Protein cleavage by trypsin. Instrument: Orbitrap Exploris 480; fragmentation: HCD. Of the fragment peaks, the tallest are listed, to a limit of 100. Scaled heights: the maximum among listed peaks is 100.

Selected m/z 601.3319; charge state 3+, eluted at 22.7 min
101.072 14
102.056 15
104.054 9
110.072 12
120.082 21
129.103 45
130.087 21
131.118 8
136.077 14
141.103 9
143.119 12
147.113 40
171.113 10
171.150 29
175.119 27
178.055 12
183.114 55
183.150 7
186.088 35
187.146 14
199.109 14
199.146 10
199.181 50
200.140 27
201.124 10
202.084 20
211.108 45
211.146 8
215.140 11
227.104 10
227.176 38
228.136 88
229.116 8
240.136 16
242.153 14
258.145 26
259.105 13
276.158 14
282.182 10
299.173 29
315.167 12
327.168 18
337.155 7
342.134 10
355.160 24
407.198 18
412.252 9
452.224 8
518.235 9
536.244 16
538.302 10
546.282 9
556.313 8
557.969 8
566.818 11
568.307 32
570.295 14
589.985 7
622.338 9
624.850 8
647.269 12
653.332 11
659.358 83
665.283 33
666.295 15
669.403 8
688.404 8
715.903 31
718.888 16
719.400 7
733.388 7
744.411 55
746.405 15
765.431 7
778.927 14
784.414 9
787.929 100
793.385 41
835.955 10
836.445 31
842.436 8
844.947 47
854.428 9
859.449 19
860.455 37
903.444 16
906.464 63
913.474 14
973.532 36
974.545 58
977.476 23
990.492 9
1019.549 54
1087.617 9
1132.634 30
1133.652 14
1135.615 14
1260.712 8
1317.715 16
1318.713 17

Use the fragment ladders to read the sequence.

For the precursor at m/z 601.3319 in charge state 3+, the neutral mass is 1800.974 Da.

Here is the y series, read from the C-terminus and starting from water plus a proton (19.018):
y1 147.113: +128.095 = K
y2 276.158: +129.045 = E
y3 407.198: +131.040 = M
y4 536.244: +129.046 = E
y5 665.283: +129.039 = E
y6 793.385: +128.102 = K
y7 906.464: +113.079 = L/I
y8 1019.549: +113.085 = L/I
y9 1132.634: +113.085 = L/I
y11 1317.715: +185.081 = a gap that fits A + N, or G + Q (order open)
Difference between MH+ and the last y ion: 484.27 = a gap, not read here

Reading the b ions from the N-terminus, with a proton (1.007) as the start:
b2 228.136: +227.129 = a gap that fits A + R, or L/I + N, or Q + V (order open)
b3 315.167: +87.031 = S

The complement of y 1317.715 lies 170.11 from b 315.167: a gap that fits A + V, or G + L/I (order open)

What the steps support is (227.129 Da)S(170.11 Da)(185.081 Da)LLLKEEMEK; they leave the rest open. L = Leu or Ile.

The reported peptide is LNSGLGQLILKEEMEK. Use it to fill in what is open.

227.129: LN, 227.127 by calculation
170.11: GL, 170.106 by calculation
185.081: GQ, 185.080 by calculation
The peptide's calculated mass is 1800.966 Da.

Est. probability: 99%
Matched peaks:
Q immonium	101.072
E immonium	102.056
M immonium	104.054
y1-H2O	129.103
y1-NH3	130.087
int. GL-CO	143.119
y1	147.113
int. GL	171.113
int. GQ	186.088
int. LI-CO	199.181
a2	200.140
int. NS	202.084
b2-NH3	211.108
int. LI	227.176
b2	228.136
int. QL	242.153
y2-H2O	258.145
int. NSG	259.105
y2	276.158
int. LGQ	299.173
b3	315.167
b4-NH3	355.160
y3	407.198
y4-H2O	518.235
y4	536.244
y9^2	566.818
y10-NH3^2	622.338
y5-H2O	647.269
b7-NH3	653.332
y11^2	659.358
y5	665.283
y12^2	715.903
y13^2	744.411
b8-H2O	765.431
y14-H2O^2	778.927
y14^2	787.929
y6	793.385
y15-H2O^2	835.955
y15-NH3^2	836.445
y15^2	844.947
y7	906.464
y8	1019.549
y9	1132.634
y11	1317.715
y11+i	1318.713